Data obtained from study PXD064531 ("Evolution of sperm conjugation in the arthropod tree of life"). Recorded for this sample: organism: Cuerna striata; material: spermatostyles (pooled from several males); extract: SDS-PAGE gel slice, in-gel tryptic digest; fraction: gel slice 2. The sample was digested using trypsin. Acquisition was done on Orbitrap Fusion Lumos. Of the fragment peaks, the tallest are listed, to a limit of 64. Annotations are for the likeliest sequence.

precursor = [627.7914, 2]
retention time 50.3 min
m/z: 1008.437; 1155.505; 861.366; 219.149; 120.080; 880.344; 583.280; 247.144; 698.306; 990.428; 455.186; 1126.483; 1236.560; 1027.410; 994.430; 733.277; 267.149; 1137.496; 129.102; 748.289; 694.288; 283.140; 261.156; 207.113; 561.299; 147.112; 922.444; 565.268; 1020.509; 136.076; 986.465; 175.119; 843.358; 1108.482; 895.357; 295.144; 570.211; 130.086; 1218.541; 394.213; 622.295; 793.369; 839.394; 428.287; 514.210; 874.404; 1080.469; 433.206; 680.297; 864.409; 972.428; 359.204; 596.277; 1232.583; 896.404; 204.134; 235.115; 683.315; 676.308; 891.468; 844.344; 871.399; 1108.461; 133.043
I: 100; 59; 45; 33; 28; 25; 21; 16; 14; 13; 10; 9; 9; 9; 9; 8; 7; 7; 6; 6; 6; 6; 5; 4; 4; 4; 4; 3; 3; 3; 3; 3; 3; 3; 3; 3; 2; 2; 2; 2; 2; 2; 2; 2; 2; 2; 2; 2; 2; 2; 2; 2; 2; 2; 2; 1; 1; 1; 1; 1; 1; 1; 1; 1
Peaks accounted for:
- y_1 +K, 147.112
- y_2 +G, 204.134
- y_3 +G, 261.156
- y_5 +GD, 433.206
- y_6 +K, 561.299
- y_7 +D[Cation:Na], 698.306
- y_8 +Y, 861.366
- y_9 +F, 1008.437
- y_10 +F, 1155.505
- b_2 +VF, 247.144
- b_3 +F, 394.213
- b_5 +YD[Cation:Na], 694.288
- b_8 +KGD, 994.430
- b_10 +GG, 1108.461
- y_1-H2O, 129.102
- y_1-NH3, 130.086
- y_7-H2O, 680.297
- y_8-H2O, 843.358
- y_8-NH3, 844.344
- y_9-H2O, 990.428
- y_10-H2O, 1137.496
- a_2, 219.149
- a_10, 1080.469
- int FF-CO, 267.149
- int FF, 295.144
- Imm-F, 120.080
- Imm-Y, 136.076
Best hit: VFFYDKGDGGK, carrying a sodium ion in place of a proton (+21.982 Da) at an undetermined site - probable
Protein: Cytosol aminopeptidase domain-containing protein (g.27273, A0A1B6GLC1); Position in protein: 88-98; Measured neutral mass: 1253.568 Da